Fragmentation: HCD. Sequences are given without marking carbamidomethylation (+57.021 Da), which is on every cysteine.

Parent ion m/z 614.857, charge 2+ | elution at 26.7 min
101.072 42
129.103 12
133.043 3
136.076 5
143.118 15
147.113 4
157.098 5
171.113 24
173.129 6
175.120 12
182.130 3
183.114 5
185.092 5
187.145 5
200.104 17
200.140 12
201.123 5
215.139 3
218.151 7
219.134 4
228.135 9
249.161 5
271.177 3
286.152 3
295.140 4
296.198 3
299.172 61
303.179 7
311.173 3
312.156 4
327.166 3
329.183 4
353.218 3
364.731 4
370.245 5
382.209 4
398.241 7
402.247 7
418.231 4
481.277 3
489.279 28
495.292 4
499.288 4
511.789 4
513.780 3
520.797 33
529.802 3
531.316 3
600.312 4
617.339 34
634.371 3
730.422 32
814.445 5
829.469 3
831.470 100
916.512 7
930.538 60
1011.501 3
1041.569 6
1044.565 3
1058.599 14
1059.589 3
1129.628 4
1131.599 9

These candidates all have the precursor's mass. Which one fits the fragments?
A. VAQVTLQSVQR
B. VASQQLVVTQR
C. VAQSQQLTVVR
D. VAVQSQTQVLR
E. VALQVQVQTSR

A.

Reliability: confident
Annotation: 101.072 (Q immonium), 143.118 (a2), 171.113 (b2), 173.129 (VT-CO internal), 175.120 (y1), 183.114 (VT-H2O internal), 187.145 (TL-CO internal), 200.104 (AQ internal), 200.140 (QV-CO internal), 201.123 (VT internal), 215.139 (TL internal), 228.135 (QV internal), 271.177 (a3), 286.152 (y2-NH3), 299.172 (b3), 303.179 (y2), 311.173 (QVT-H2O internal), 329.183 (QVT internal), 370.245 (a4), 398.241 (b4), 402.247 (y3), 481.277 (b5-H2O), 489.279 (y4), 499.288 (b5), 520.797 (y9-H2O++), 529.802 (y9++), 600.312 (y5-NH3), 617.339 (y5), 730.422 (y6), 814.445 (y7-NH3), 831.470 (y7), 930.538 (y8), 1041.569 (y9-NH3), 1058.599 (y9), 1129.628 (y10)